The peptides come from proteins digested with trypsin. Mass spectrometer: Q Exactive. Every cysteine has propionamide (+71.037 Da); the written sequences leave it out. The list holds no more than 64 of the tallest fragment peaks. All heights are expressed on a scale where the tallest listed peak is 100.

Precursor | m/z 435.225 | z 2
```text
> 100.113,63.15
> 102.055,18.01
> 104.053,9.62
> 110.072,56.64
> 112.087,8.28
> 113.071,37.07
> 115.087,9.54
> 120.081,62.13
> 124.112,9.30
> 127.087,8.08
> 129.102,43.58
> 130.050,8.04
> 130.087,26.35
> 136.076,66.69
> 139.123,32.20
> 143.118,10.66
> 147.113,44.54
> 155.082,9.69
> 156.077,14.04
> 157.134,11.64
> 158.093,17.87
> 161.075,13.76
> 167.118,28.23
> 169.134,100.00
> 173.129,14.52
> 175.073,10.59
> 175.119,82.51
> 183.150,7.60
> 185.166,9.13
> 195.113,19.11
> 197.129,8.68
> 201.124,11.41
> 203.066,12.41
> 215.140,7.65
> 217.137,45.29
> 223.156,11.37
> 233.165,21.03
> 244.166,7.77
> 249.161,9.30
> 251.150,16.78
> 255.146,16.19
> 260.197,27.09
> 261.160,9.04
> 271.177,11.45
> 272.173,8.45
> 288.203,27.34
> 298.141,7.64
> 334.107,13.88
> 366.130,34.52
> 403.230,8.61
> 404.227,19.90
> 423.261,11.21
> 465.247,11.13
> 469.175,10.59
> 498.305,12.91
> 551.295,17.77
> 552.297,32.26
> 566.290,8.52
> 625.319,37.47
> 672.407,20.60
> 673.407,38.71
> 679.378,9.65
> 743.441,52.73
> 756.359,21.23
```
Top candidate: LMSDYIK
Confidence: 0.90
Formula: C39H64N8O12S
Monoisotopic mass: 868.4364 Da
Matched intensity: 23%
Bond coverage: 5 of 6
What each peak is: Imm-Y at 136.08; a(2) at 217.14; y(1) at 147.11; y(1)-H2O at 129.10; y(5) at 625.32; y(2) at 260.20; y(1)-NH3 at 130.09; y(6) at 756.36; y(3) at 423.26; Imm-M at 104.05